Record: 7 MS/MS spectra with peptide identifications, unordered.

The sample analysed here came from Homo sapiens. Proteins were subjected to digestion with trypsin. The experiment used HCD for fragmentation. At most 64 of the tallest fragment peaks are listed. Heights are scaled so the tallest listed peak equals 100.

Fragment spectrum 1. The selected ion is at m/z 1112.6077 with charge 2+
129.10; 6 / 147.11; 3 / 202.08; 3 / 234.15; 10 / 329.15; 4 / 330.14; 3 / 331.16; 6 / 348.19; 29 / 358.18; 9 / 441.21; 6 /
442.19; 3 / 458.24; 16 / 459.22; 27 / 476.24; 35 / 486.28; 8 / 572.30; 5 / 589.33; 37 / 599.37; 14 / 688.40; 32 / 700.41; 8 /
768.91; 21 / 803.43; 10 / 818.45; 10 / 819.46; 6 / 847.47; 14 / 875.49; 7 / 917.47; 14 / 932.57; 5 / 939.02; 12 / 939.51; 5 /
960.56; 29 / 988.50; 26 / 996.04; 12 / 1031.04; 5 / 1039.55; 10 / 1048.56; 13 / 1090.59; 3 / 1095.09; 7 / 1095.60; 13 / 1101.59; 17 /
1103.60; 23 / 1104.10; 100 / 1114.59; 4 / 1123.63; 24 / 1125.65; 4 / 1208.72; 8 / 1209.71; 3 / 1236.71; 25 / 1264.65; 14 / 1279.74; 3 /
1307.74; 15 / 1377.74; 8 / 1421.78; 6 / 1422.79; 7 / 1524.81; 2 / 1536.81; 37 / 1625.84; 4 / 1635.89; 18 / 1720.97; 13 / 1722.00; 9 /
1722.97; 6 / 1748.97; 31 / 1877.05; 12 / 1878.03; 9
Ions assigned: [(1104.10, "parent-NH3++"), (1536.81, "b13"), (589.33, "y5"), (476.24, "y4"), (688.40, "y6"), (1748.97, "b15"), (960.56, "b8"), (348.19, "y3"), (459.22, "y4-NH3"), (988.50, "y9"), (1236.71, "b10"), (1123.63, "b9"), (1103.60, "parent-H2O++"), (768.91, "b13++"), (1635.89, "b14"), (1101.59, "y10"), (458.24, "y4-H2O"), (1307.74, "b11"), (1264.65, "y11"), (847.47, "b7"), (917.47, "y8"), (599.37, "b5"), (1720.97, "a15"), (996.04, "b17++"), (939.02, "b16++"), (1039.55, "b18++"), (803.43, "y7"), (818.45, "b14++"), (234.15, "y2"), (358.18, "b3"), (1377.74, "y12"), (486.28, "b4"), (700.41, "b6"), (1422.79, "b12 iso1"), (331.16, "y3-NH3"), (1421.78, "b12"), (129.10, "y1-H2O"), (932.57, "a8"), (572.30, "y5-NH3"), (1031.04, "b18-NH3++"), (1625.84, "y14"), (329.15, "int NDV"), (330.14, "int QNS"), (147.11, "y1"), (202.08, "b2"), (1524.81, "y13")]
Best hit: SNRKLTFLYLANDVIQNSK
Confidence: very high, 99%

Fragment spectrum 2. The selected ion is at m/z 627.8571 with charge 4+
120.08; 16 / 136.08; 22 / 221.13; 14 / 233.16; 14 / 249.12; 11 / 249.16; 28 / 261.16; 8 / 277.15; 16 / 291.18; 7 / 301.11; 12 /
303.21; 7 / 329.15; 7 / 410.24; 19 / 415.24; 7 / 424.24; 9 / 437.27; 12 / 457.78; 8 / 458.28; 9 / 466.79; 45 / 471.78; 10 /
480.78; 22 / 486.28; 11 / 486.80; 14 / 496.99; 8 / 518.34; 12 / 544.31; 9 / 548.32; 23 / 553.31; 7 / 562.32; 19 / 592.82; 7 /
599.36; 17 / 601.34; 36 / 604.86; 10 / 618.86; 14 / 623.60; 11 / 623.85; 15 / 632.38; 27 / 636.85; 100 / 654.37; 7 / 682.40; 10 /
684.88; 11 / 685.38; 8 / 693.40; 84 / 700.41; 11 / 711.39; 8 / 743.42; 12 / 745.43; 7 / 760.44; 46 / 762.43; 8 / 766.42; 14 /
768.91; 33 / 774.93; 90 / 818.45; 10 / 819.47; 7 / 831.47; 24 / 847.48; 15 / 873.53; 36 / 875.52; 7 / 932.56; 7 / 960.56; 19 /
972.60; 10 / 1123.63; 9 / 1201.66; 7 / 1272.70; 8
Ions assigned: [(636.85, "y11++"), (774.93, "y13++"), (693.40, "y12++"), (760.44, "y6"), (601.34, "y10++"), (873.53, "y7"), (768.91, "b13++"), (249.16, "int LY-CO"), (632.38, "y5"), (831.47, "y14++"), (136.08, "immonium Y"), (480.78, "b8++"), (960.56, "b8"), (562.32, "b9++"), (599.36, "b5"), (277.15, "int LY"), (120.08, "immonium F"), (847.48, "b7"), (623.85, "parent-NH3++++ iso1"), (618.86, "b10++"), (766.42, "y13-NH3++"), (486.80, "y8++"), (221.13, "int TF-CO"), (233.16, "int FL-CO"), (518.34, "y4"), (437.27, "y7++"), (743.42, "y6-NH3"), (301.11, "int AND"), (486.28, "b4"), (249.12, "int TF"), (684.88, "y12-NH3++"), (700.41, "b6"), (623.60, "parent-NH3++++"), (818.45, "b14++"), (682.40, "b6-H2O"), (972.60, "y8"), (471.78, "b8-H2O++"), (1123.63, "b9"), (458.28, "a4"), (424.24, "b7++"), (544.31, "y9++"), (1272.70, "y11"), (261.16, "int FL"), (303.21, "y2"), (415.24, "b7-H2O++"), (291.18, "b5-H2O++"), (592.82, "y10-NH3++"), (329.15, "int NDV"), (1201.66, "y10"), (932.56, "a8"), (553.31, "b9-H2O++"), (654.37, "b11++")]
Best hit: SNRKLTFLYLANDVIQNSKRK
Confidence: very high, 99%

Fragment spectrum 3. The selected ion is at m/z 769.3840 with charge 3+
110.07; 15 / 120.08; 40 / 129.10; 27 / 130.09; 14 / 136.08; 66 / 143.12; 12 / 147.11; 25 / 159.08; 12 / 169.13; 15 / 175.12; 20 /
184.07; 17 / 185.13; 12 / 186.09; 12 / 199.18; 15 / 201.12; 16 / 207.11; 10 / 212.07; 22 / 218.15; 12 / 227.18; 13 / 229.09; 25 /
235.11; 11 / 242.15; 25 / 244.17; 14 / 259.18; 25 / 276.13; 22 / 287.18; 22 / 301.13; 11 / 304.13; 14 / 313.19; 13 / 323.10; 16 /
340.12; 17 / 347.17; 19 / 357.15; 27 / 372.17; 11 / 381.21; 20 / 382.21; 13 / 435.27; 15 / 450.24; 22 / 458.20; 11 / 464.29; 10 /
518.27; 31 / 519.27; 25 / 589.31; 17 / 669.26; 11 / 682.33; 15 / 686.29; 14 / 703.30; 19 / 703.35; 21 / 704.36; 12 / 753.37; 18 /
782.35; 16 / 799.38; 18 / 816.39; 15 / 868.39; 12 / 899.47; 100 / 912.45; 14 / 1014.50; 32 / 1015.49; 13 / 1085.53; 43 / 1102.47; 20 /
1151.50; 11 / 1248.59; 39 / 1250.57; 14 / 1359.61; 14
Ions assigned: [(899.47, "y8"), (136.08, "immonium Y"), (1085.53, "y10"), (120.08, "immonium F"), (1248.59, "y11"), (1014.50, "y9"), (518.27, "y4"), (357.15, "b3"), (129.10, "y1-H2O"), (229.09, "b2"), (147.11, "y1"), (242.15, "int LQ"), (519.27, "int PVNAH"), (276.13, "int QF"), (450.24, "y8++"), (212.07, "b2-NH3"), (703.35, "y6"), (381.21, "y3"), (347.17, "int FQA"), (799.38, "b7-NH3"), (340.12, "b3-NH3"), (589.31, "y5"), (201.12, "y2-NH3"), (682.33, "int PVNAHY"), (816.39, "b7"), (110.07, "immonium H"), (199.18, "int LL-CO"), (686.29, "b6-NH3"), (912.45, "b8-NH3"), (130.09, "y1-NH3"), (382.21, "int PVNA"), (227.18, "int LL"), (313.19, "int QAL"), (186.09, "int NA"), (218.15, "y2"), (185.13, "int AL"), (372.17, "int AHY"), (301.13, "int HY"), (235.11, "int YA"), (207.11, "int YA-CO")]
Best hit: NNQFQALLQYADPVNAHYAK via the M+1 peak
Confidence: high, 90%

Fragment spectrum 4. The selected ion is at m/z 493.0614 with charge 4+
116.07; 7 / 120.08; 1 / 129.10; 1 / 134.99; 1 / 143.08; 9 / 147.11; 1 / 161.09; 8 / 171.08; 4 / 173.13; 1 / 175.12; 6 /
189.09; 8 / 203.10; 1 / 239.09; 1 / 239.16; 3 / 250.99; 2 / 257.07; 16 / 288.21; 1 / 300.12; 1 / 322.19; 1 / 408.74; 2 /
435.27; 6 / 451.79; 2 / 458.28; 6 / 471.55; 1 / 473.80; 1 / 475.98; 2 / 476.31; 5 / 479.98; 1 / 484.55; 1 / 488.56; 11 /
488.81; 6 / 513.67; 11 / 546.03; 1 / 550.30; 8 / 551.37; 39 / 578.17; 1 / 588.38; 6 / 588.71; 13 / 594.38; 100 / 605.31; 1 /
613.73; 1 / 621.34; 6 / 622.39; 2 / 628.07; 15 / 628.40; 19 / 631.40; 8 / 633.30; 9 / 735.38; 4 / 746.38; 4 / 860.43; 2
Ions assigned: [(594.38, "y14+++"), (551.37, "y13+++"), (628.40, "y15+++ iso1"), (628.07, "y15+++"), (488.56, "parent-H2O++++"), (513.67, "y12+++"), (161.09, "a2"), (189.09, "b2"), (175.12, "y1"), (488.81, "parent-H2O++++ iso1"), (458.28, "y7++"), (171.08, "b2-H2O"), (475.98, "y11+++"), (120.08, "immonium F"), (300.12, "b3-H2O")]
Best hit: STELLIRKLPFQRLVR
Confidence: high, 90%

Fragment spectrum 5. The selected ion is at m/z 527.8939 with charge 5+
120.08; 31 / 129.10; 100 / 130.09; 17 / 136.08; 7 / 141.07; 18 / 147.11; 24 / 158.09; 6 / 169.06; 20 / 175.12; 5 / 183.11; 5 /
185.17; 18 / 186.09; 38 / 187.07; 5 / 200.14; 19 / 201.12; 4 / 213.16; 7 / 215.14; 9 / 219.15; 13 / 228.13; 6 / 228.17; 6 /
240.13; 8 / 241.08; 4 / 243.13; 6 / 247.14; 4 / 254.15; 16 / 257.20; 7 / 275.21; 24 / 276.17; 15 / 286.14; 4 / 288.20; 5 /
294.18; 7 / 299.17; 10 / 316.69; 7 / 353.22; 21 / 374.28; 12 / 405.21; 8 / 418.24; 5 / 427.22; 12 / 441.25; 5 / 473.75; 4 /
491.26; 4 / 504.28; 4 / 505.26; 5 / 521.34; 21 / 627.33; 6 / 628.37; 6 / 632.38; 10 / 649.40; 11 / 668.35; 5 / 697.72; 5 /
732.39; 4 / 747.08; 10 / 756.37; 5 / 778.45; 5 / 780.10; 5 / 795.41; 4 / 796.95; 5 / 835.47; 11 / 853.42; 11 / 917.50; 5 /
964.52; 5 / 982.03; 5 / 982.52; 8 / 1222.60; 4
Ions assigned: [(129.10, "y1-H2O"), (186.09, "b2"), (120.08, "immonium F"), (147.11, "y1"), (275.21, "y2"), (521.34, "y4"), (169.06, "b2-NH3"), (200.14, "int NL-CO"), (185.17, "int LV-CO"), (130.09, "y1-NH3"), (276.17, "int FK"), (219.15, "int VF-CO"), (374.28, "y3"), (649.40, "y5"), (835.47, "y7"), (299.17, "b3"), (632.38, "y5-NH3"), (215.14, "int EI-CO"), (405.21, "int FKE"), (982.52, "y16++ iso1"), (213.16, "int LV"), (257.20, "y2-H2O"), (316.69, "y5-NH3++"), (228.17, "int VK"), (228.13, "int NL"), (158.09, "a2"), (243.13, "int EI"), (668.35, "y11++"), (418.24, "y7++"), (697.72, "y17+++"), (982.03, "y16++"), (187.07, "int EG"), (964.52, "y8"), (778.45, "y6"), (917.50, "y15++"), (732.39, "y12++"), (1222.60, "y10"), (504.28, "int VFKE"), (473.75, "y8-H2O++"), (247.14, "int VF")]
Best hit: ANLVFKEIEKKLEEEGEQFVKK
Confidence: very high, 99%

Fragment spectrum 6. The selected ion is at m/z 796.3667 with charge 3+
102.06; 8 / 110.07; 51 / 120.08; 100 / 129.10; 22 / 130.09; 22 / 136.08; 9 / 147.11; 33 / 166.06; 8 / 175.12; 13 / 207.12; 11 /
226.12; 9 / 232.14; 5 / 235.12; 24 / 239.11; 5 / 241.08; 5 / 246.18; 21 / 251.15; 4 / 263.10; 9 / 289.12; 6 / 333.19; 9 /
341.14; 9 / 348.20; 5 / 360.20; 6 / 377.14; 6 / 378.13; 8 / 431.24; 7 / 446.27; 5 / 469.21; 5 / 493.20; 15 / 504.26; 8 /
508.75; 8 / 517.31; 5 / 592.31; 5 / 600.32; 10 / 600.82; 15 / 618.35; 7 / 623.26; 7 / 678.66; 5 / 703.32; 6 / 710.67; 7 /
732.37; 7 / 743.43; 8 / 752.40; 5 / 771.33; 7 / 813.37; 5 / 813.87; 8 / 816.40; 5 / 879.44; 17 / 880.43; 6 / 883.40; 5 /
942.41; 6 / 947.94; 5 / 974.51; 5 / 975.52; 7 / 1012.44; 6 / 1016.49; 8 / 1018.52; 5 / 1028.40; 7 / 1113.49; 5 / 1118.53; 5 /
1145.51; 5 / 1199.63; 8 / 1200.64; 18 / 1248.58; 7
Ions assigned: [(120.08, "immonium F"), (110.07, "immonium H"), (147.11, "y1"), (129.10, "y1-H2O"), (130.09, "y1-NH3"), (246.18, "y2"), (879.44, "y7"), (493.20, "b4"), (263.10, "int DF"), (102.06, "immonium E"), (1016.49, "y8"), (504.26, "y4"), (508.75, "y8++"), (623.26, "int PHLC(cam)D"), (1028.40, "b8"), (732.37, "y6"), (942.41, "b15++"), (947.94, "y15++"), (241.08, "b2-H2O"), (1113.49, "y18-H2O++"), (239.11, "int TH"), (348.20, "int PHL"), (251.15, "int HL")]
Best hit: (ac)-TDPHLC(cam)DFLETHFLDEEVK
Confidence: high, 90%

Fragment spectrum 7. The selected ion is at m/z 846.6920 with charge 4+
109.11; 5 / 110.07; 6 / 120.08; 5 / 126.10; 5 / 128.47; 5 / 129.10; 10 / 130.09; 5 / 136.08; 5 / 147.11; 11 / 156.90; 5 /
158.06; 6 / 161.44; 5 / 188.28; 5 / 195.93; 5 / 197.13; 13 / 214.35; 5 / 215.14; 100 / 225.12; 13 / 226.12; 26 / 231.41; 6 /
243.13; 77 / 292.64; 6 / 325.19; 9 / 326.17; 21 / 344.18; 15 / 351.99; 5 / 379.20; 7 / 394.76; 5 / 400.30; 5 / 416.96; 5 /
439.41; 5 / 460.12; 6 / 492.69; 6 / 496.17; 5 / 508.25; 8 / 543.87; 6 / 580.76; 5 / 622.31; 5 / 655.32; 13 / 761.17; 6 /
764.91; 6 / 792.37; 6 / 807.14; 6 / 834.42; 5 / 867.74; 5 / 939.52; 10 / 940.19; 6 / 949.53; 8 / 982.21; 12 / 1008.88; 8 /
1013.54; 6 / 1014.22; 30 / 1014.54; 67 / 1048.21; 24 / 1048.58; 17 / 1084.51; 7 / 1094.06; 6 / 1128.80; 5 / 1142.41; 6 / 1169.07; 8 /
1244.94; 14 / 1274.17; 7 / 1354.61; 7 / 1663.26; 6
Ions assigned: [(215.14, "a2"), (243.13, "b2"), (1014.22, "y27+++"), (226.12, "int PQ"), (326.17, "b3-H2O"), (344.18, "b3"), (225.12, "b2-H2O"), (655.32, "y5"), (147.11, "y1"), (129.10, "y1-H2O"), (325.19, "int PQV"), (508.25, "y4"), (379.20, "y3"), (1354.61, "y11"), (110.07, "immonium H"), (792.37, "y6"), (136.08, "immonium Y"), (120.08, "immonium F"), (130.09, "y1-NH3")]
Best hit: ELTPQVVSAARILLRNPGNQAAYEHFETMK
Confidence: high, 90%